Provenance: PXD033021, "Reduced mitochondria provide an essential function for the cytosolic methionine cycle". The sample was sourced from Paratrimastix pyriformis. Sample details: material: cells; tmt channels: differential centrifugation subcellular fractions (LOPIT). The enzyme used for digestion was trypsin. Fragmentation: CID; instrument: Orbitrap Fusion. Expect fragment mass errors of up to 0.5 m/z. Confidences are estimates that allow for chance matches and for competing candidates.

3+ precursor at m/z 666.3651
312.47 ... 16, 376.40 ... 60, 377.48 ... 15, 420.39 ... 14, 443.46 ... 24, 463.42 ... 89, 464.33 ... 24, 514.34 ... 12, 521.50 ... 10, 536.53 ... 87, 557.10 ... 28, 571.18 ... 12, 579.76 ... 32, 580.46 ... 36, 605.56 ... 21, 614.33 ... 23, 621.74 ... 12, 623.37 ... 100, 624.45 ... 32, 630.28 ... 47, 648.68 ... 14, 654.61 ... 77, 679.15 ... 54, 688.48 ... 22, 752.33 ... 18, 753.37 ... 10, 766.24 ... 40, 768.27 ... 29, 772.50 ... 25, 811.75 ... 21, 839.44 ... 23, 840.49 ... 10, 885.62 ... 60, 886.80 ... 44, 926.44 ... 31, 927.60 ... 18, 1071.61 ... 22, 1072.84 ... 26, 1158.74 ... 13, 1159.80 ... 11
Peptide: [TMT6plex]-IITTNLWSSEC[Carbamidomethyl]SK[TMT6plex] (99%)
Monoisotopic mass: 1996.0705 Da | Error: +1.5 ppm | Matched intensity: 74% | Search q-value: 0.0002 | Precursor neutral mass: 1996.073 Da | Residues the ladder does not order: I1-N5
What each peak is:
312.47	y3++
376.40	y1
377.48	y1 isotope
420.39	y5++
443.46	b6++
463.42	y2
464.33	y2 isotope
536.53	b7++
557.10	y7++
579.76	b8++
614.33	b9-H2O++
623.37	y3
624.45	y3 isotope
679.15	b10-H2O++
752.33	y4
753.37	y4 isotope
768.27	b11++
772.50	b5
811.75	b12++
839.44	y5
840.49	y5 isotope
885.62	b6
886.80	b6 isotope
926.44	y6
927.60	y6 isotope
1071.61	b7
1158.74	b8
1159.80	b8 isotope